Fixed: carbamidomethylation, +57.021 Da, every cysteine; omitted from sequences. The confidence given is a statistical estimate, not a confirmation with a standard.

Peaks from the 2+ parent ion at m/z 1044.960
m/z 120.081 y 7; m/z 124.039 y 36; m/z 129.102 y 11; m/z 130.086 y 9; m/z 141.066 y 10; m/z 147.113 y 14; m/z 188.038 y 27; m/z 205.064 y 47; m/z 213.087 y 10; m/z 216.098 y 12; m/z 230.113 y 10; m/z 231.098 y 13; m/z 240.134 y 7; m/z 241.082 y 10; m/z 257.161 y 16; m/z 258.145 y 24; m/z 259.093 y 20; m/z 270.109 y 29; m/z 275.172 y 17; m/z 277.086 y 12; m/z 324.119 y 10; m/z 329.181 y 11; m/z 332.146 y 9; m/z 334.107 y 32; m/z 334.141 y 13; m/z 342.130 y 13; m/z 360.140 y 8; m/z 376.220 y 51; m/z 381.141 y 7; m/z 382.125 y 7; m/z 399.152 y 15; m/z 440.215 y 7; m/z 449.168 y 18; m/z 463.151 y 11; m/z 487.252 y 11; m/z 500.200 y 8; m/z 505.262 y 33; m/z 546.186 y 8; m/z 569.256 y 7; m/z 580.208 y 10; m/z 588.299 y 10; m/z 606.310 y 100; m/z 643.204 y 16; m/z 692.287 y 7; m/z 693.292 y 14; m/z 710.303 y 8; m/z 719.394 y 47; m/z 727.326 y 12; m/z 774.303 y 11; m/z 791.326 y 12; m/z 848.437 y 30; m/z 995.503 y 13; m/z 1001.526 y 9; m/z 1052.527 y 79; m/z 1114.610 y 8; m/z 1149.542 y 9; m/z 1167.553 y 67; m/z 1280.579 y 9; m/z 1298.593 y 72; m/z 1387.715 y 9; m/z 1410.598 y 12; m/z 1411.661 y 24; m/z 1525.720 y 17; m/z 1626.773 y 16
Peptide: GM[Oxidation]EETNLMDGFEITETQK - weak, 50%; or GM[Oxidation]EETNLMDGFELTETQK - weak, 50%
The sequence fits with Ile and with Leu.
Fragment annotation under the best match: {"606.310": "y5", "1052.527": "y9", "1298.593": "y11", "1167.553": "y10", "376.220": "y3", "719.394": "y6", "205.064": "b2", "505.262": "y4", "334.107": "b3", "848.437": "y7", "270.109": "b3-CH4SO", "258.145": "y2-NH3", "259.093": "internal EE", "449.168": "internal DGFE", "275.172": "y2", "1525.720": "y13", "1626.773": "y14", "257.161": "y2-H2O", "399.152": "b4-CH4SO", "147.113": "y1", "231.098": "internal ET", "342.130": "internal EET-H2O", "995.503": "y8", "334.141": "internal GFE", "727.326": "b7-CH4SO", "216.098": "internal TN", "791.326": "b7", "277.086": "internal M[Oxidation]E", "487.252": "y4-H2O", "329.181": "internal TNL", "774.303": "b7-NH3", "463.151": "b4", "129.102": "y1-H2O", "588.299": "y5-H2O", "241.082": "internal EE-H2O", "141.066": "b2-CH4SO", "230.113": "internal TQ", "213.087": "internal ET-H2O", "1149.542": "y10-H2O", "1280.579": "y11-H2O", "332.146": "internal TET", "130.086": "y1-NH3", "360.140": "internal EET", "546.186": "b5-H2O", "500.200": "b5-CH4SO", "120.081": "Imm-F"}

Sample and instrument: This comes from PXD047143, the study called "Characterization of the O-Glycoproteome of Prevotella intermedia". Species sampled: Prevotella intermedia ATCC 25611 = DSM 20706. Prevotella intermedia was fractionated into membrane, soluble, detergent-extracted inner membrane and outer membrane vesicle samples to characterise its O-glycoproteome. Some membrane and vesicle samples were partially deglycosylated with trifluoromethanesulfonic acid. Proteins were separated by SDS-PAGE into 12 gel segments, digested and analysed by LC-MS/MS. The sample: strain: ATCC 25611. Digestion of the proteins employed trypsin. Instrument | Orbitrap Fusion Lumos.